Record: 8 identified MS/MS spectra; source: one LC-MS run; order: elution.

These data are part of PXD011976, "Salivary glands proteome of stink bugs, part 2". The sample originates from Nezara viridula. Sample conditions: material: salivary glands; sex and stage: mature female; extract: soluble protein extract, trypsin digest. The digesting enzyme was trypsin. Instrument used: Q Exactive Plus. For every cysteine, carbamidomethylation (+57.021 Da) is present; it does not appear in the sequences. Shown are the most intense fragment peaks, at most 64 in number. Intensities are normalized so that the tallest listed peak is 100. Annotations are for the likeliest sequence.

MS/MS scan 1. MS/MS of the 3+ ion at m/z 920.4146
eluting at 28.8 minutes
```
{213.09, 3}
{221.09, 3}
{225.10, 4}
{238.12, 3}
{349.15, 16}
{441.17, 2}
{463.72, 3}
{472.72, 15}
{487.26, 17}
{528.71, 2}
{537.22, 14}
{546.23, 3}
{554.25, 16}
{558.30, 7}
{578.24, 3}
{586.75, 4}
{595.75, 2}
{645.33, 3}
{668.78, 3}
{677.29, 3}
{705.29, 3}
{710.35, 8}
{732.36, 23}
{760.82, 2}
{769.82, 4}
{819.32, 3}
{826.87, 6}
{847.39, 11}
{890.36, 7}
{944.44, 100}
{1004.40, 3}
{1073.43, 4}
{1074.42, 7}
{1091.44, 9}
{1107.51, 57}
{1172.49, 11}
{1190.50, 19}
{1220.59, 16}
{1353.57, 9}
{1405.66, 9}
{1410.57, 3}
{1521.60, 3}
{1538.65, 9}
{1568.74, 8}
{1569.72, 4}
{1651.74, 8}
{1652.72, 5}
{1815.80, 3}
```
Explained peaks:
* 487.26 = y4
* 558.30 = y5 +A
* 645.33 = y6 +S
* 732.36 = y7 +S
* 847.39 = y8 +D
* 944.44 = y9 +P
* 472.72 = y9^2+
* 1107.51 = y10 +Y
* 554.25 = y10^2+
* 1220.59 = y11 +I
* 1405.66 = y13 +GQ
* 1568.74 = y14 +Y
* 225.10 = b2 +SH
* 441.17 = b4 +DT
* 221.09 = b4^2+
* 705.29 = b6 +YT
* 819.32 = b7 +N
* 890.36 = b8 +A
* 1004.40 = b9 +N
* 1091.44 = b10 +S
* 546.23 = b10^2+
* 1190.50 = b11 +V
* 595.75 = b11^2+
* 1353.57 = b12 +Y
* 677.29 = b12^2+
* 1410.57 = b13 +G
* 1538.65 = b14 +Q
* 769.82 = b14^2+
* 1651.74 = b15 +I
* 463.72 = y9-H2O^2+
* 1073.43 = b10-H2O
* 1074.42 = b10-NH3
* 537.22 = b10-H2O^2+
* 1172.49 = b11-H2O
* 586.75 = b11-H2O^2+
* 668.78 = b12-NH3^2+
* 1521.60 = b14-NH3
* 760.82 = b14-H2O^2+
* 213.09 = internal-PD
* 349.15 = internal-YGQ
Peptide: SHDTYTNANSVYGQIYPDSSAPTNR isolated at M+1 - firm
Explained intensity: 93% | Protein match: Uncharacterized protein (NEZAVI_LOCUS3229, A0A9P0GYF8)

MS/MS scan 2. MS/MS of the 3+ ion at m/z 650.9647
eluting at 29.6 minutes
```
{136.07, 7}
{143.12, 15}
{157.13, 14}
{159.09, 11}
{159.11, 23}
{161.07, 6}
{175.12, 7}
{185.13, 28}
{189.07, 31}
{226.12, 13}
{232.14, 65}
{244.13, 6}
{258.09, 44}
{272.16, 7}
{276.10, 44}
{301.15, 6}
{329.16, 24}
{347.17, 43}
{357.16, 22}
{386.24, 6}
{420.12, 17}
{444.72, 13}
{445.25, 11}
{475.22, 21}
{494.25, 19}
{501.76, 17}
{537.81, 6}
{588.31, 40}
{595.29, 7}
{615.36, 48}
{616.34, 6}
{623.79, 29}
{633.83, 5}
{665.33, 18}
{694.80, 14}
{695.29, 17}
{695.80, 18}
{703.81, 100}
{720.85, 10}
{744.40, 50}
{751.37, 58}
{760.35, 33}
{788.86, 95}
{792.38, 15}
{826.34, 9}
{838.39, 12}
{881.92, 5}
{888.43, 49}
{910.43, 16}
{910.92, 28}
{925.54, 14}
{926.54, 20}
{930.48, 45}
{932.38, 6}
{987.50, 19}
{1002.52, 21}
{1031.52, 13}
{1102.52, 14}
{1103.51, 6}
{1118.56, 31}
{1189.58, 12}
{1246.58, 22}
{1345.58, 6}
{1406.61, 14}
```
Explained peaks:
* 175.12 = y1 +R
* 232.14 = y2 +G
* 347.17 = y3 +N(+0.98)
* 475.22 = y4 +Q
* 588.31 = y5 +L
* 751.37 = y6 +Y
* 888.43 = y7 +H
* 444.72 = y7^2+
* 987.50 = y8 +V
* 494.25 = y8^2+
* 1102.52 = y9 +D
* 595.29 = y10^2+ +S
* 1246.58 = y11 +G
* 623.79 = y11^2+
* 1406.61 = y12 +C
* 703.81 = y12^2+
* 760.35 = y13^2+ +I
* 788.86 = y14^2+ +G
* 838.39 = y15^2+ +V
* 881.92 = y16^2+ +S
* 910.43 = y17^2+ +G
* 189.07 = b2 +MG
* 276.10 = b3 +S
* 694.80 = y12-H2O^2+
* 695.29 = y12-NH3^2+
* 258.09 = b3-H2O
* 357.16 = b4-H2O
* 1345.58 = b13-H2O
* 161.07 = a2
* 226.12 = internal-GSV-H2O
* 244.13 = internal-GSV
* 301.15 = internal-GSVG
* 420.12 = internal-CGSD
* 136.07 = immonium Y
* 695.80 = y12-NH3^2+ M+1
* 910.92 = y17^2+ M+1
Peptide: MGSVGICGSDVHYLQN(+0.98)GR - firm
Explained intensity: 66% | Protein match: Sorbitol dehydrogenase (NEZAVI_LOCUS14826, A0A9P0MX59)

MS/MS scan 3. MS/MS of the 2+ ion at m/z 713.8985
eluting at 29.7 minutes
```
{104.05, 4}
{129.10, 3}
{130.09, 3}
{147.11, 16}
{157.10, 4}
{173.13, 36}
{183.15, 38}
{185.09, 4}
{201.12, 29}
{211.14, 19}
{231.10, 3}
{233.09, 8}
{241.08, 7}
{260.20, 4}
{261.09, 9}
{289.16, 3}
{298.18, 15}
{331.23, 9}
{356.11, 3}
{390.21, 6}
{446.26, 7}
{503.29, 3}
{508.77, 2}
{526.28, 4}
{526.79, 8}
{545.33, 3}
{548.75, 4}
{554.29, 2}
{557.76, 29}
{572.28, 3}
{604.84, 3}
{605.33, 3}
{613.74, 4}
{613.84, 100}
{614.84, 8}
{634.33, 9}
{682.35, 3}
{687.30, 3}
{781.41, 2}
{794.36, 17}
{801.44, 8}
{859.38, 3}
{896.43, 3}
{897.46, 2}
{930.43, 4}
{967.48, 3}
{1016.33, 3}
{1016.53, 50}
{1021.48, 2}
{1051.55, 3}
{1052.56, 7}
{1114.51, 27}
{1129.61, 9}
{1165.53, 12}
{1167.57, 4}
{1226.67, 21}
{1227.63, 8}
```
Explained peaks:
* 147.11 = y1 +K
* 260.20 = y2 +I
* 331.23 = y3 +A
* 446.26 = y4 +D
* 545.33 = y5 +V
* 801.44 = y7 +QQ
* 1016.53 = y9 +SQ
* 508.77 = y9^2+
* 1129.61 = y10 +I
* 1226.67 = y11 +P
* 613.84 = y11^2+
* 201.12 = b2 +SL
* 298.18 = b3 +P
* 129.10 = y1-H2O
* 130.09 = y1-NH3
* 604.84 = y11-H2O^2+
* 605.33 = y11-NH3^2+
* 173.13 = a2
* 183.15 = internal-LP-CO
* 211.14 = internal-LP
* 554.29 = internal-PISQQ
* 682.35 = internal-PISQQQ
Peptide: SLPISQQQVDAIK - firm
Explained intensity: 63% | Protein match: Carbonic anhydrase (NEZAVI_LOCUS622, A0A9P0E6A7)

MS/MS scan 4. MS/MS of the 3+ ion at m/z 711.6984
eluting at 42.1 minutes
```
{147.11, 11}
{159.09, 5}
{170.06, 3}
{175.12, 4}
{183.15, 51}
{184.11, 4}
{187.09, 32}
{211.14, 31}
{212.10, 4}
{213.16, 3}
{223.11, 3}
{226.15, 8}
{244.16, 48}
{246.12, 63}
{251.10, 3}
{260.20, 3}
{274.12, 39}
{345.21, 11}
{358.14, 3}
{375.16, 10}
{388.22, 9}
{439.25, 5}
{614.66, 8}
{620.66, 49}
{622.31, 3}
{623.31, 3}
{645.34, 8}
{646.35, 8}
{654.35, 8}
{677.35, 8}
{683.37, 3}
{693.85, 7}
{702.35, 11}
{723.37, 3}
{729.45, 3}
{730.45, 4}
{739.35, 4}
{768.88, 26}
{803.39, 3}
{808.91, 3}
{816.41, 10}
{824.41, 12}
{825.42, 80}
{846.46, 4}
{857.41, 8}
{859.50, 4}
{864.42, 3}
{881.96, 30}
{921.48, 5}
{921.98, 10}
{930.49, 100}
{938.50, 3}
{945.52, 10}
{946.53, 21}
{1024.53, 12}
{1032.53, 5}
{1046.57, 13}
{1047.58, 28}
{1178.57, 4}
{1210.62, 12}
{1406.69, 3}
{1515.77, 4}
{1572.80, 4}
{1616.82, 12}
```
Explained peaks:
* 147.11 = y1 +K
* 244.16 = y2 +P
* 345.21 = y3 +T
* 739.35 = y6 +CAY
* 768.88 = y13^2+
* 825.42 = y14^2+ +L
* 881.96 = y15^2+ +L
* 930.49 = y16^2+ +P
* 620.66 = y16^3+
* 274.12 = b2 +SW
* 226.15 = y2-H2O
* 702.35 = y12-H2O^2+
* 816.41 = y14-H2O^2+
* 921.48 = y16-H2O^2+
* 921.98 = y16-NH3^2+
* 246.12 = a2
* 183.15 = internal-PL-CO
* 211.14 = internal-PL
* 439.25 = internal-PLLN(+0.98)
* 159.09 = immonium W
Peptide: SWPLLN(+0.98)SRPTQICAYTPK - good
Explained intensity: 65%

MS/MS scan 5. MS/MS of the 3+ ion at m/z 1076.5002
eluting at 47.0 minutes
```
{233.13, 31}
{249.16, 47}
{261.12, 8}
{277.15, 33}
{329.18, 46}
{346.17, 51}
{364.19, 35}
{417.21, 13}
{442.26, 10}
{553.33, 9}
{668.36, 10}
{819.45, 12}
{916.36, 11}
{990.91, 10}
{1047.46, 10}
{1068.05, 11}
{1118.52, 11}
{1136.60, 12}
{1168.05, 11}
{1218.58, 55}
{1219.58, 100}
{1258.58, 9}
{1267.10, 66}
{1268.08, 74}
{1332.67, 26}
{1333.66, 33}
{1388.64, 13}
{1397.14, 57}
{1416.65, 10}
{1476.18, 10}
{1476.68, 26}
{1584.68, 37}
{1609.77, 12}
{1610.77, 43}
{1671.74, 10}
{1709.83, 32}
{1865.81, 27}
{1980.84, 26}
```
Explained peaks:
* 916.36 = y7
* 1584.68 = y14
* 1671.74 = y15 +S
* 1865.81 = y17 +GH
* 1980.84 = y18 +N(+0.98)
* 990.91 = y18^2+
* 1047.46 = y19^2+ +I
* 1118.52 = y21^2+ +AA
* 1168.05 = y22^2+ +V
* 1218.58 = y23^2+ +T
* 1267.10 = y24^2+ +P
* 1397.14 = y26^2+ +PY
* 1476.18 = y28^2+ +SA
* 277.15 = b2 +LY
* 364.19 = b3 +S
* 1258.58 = y24-NH3^2+
* 1388.64 = y26-NH3^2+
* 346.17 = b3-H2O
* 417.21 = b4-H2O
* 249.16 = a2
* 233.13 = internal-PY-CO
* 261.12 = internal-PY
* 553.33 = internal-PTVAAI
* 1476.68 = y28^2+ M+1
Peptide: LYSAPYPTVAAIN(+0.98)GHSPAGGCLLAMSCEYR - good
Explained intensity: 59% | Protein match: Enoyl-CoA delta isomerase 1, mitochondrial (NEZAVI_LOCUS7886, A0A9P0H9Q9)

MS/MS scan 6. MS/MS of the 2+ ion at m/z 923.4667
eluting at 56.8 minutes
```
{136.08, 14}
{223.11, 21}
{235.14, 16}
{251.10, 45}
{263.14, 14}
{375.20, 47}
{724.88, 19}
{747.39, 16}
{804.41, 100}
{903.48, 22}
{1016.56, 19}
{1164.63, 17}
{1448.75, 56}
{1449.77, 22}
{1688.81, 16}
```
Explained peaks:
* 375.20 = y3 +PMK
* 747.39 = y6 +PQF
* 804.41 = y7 +G
* 903.48 = y8 +V
* 1016.56 = y9 +L
* 1448.75 = y13
* 724.88 = y13^2+
* 251.10 = b2 +SY
* 223.11 = a2
* 136.08 = immonium Y
Peptide: SYFPTSFLVGPQFPMK - good
Explained intensity: 81% | Protein match: Lysophospholipid acyltransferase 5 (NEZAVI_LOCUS12658, A0A9P0HM16)

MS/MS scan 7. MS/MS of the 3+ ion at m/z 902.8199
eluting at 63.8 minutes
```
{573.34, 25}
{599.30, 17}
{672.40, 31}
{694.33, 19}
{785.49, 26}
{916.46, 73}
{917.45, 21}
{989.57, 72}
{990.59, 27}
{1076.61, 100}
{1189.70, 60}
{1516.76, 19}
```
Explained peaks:
* 573.34 = y5
* 672.40 = y6 +V
* 785.49 = y7 +L
* 989.57 = y9 +GF
* 1076.61 = y10 +S
* 1189.70 = y11 +I
* 916.46 = b9
* 1516.76 = b15
* 599.30 = b12-H2O^2+
Peptide: KEGVCAASLPTTMGIISGFLVQNALK isolated at M+1 - good
Explained intensity: 86% | Protein match: Ubiquitin-like modifier-activating enzyme 5 (NEZAVI_LOCUS3528, A0A9P0GYT0)

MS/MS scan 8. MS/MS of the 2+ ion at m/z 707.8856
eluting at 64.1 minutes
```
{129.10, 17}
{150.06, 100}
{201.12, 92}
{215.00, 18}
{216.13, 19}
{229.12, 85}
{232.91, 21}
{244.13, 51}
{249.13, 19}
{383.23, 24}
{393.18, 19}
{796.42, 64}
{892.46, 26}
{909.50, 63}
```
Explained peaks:
* 150.06 = y1 +M
* 249.13 = y2 +V
* 393.18 = y4 +SG
* 229.12 = b2 +DL
* 796.42 = b8
* 909.50 = b9 +L
* 892.46 = b9-NH3
* 201.12 = a2
* 244.13 = internal-SGV
* 383.23 = internal-PTAL
Peptide: DLANPTALLLSGVM - good
Explained intensity: 88% | Protein match: Isocitrate dehydrogenase [NAD] subunit, mitochondrial (NEZAVI_LOCUS12285, A0A9P0HKR1)